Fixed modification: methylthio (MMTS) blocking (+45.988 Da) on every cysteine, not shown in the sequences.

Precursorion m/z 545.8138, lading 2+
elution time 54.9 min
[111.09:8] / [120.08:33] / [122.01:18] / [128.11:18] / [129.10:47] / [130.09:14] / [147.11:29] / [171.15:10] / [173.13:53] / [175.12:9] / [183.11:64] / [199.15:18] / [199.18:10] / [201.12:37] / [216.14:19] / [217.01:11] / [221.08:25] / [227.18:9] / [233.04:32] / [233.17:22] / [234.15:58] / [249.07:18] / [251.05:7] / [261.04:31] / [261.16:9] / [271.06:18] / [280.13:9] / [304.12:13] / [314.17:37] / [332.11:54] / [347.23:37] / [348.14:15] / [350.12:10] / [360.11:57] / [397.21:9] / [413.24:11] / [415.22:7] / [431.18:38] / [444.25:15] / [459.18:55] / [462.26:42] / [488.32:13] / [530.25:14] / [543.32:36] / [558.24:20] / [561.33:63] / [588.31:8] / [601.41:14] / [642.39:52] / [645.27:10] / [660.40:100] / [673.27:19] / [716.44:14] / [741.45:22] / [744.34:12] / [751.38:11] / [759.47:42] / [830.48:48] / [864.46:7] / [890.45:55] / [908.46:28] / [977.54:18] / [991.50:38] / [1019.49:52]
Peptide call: IFNDIVTLR
Confidence in the match: 0.90
Modifications: none
Monoisotopic mass: 1089.6182 Da
Mass error: -4.8 ppm
Matched intensity: 10%
Bond coverage: 6 of 8
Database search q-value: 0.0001
Protein's organism: Saccharomyces cerevisiae
Observed mass: 1089.613 Da
Peak identities:
  120.08 Imm-F
  175.12 y1
  233.17 a2
  261.16 b2
  488.32 y4
  601.41 y5
  716.44 y6
  830.48 y7
  977.54 y8

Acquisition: Taxonomy: Saccharomyces cerevisiae. Experimental condition: material: mitochondria; method: Orbitrap Exploris 480, DDA positive mode. Protease used: trypsin.